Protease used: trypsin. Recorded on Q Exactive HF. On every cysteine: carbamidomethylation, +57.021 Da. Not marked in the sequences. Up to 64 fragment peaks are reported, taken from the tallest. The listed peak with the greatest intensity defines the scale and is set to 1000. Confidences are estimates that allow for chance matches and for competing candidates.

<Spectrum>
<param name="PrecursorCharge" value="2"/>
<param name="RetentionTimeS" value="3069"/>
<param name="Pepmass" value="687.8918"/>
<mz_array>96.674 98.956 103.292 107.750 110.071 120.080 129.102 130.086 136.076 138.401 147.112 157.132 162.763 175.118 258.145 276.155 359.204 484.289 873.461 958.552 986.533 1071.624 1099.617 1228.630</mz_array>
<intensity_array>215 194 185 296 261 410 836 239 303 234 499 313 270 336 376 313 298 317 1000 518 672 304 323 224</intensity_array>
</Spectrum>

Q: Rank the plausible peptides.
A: VRLDNFQILEK
Match confidence: 99%

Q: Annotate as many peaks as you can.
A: 120.080 = imm(F), 129.102 = y1-H2O, 130.086 = y1-NH3, 147.112 = y1, 258.145 = y2-H2O, 276.155 = y2, 484.289 = b4, 873.461 = b7, 986.533 = b8, 1071.624 = a9, 1099.617 = b9

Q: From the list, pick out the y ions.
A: y1 and y2.